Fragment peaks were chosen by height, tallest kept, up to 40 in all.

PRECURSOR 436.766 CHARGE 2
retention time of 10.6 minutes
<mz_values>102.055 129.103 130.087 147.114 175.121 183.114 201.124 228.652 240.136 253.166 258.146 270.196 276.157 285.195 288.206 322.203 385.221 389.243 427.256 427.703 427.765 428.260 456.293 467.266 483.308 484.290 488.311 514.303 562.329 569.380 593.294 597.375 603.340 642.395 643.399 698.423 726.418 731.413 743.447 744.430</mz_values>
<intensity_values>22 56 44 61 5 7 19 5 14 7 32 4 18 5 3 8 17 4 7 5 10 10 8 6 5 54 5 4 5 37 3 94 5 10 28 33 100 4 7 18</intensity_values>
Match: LRDVIEK
Confidence in the match: 0.95
Calculated mass: 871.5127 Da | Backbone bonds with an ion: 5 of 6
Annotated peaks:
726.418 → b6
597.375 → b5
147.114 → y1
129.103 → y1-H2O
484.290 → b4
130.087 → y1-NH3
569.380 → a5
698.423 → a6
258.146 → y2-H2O
102.055 → imm E
276.157 → y2
385.221 → b3
427.765 → precursor-H2O(2+)
456.293 → a4
253.166 → b2-NH3
467.266 → b4-NH3
603.340 → y5
488.311 → y4
389.243 → y3
270.196 → b2

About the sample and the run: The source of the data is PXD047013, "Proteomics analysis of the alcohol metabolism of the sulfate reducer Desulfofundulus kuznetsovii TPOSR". Material from Desulfofundulus sp. TPOSR was analysed. The sample: strain: TPOSR (DSM 110707); genome: GCF_011393055.1; material: cells; treatment: methanol (20 mM) as electron donor; time: mid-exponential phase. Digestion: trypsin. Spectra were recorded on Orbitrap Exploris 480 using HCD fragmentation.